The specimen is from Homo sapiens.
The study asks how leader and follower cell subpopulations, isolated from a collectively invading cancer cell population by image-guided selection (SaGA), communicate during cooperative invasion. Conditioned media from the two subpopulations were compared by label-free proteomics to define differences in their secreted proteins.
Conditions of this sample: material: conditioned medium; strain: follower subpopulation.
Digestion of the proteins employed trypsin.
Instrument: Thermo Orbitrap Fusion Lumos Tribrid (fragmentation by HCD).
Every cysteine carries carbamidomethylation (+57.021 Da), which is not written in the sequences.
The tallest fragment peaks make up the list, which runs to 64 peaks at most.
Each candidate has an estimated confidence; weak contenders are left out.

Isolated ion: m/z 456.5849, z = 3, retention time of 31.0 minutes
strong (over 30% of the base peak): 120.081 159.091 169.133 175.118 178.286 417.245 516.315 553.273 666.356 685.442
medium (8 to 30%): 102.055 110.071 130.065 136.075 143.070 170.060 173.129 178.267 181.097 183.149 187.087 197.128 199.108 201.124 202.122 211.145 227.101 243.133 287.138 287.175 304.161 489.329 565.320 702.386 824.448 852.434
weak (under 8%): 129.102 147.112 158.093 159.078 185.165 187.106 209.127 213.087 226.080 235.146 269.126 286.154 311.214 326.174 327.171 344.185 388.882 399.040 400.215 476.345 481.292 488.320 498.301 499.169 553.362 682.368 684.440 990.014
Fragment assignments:
175.12 y1 +R
304.16 y2 +E
417.25 y3 +L
209.13 y3²⁺
516.32 y4 +V
702.39 y5 +W
553.27 b5
666.36 b6 +L
852.43 b7 +W
158.09 y1-NH3
286.15 y2-H2O
287.14 y2-NH3
400.22 y3-NH3
498.30 y4-H2O
213.09 PD internal
243.13 LE internal
102.06 imm E
159.09 imm W
Best candidate: SPRPDLWVLER [99%]
Modifications: none | Precursor error: -2.1 ppm | Matched intensity: 46% | Measured neutral mass: 1366.733 Da | Specificity: one end was not made by the enzyme | Order taken from the database: S1-D5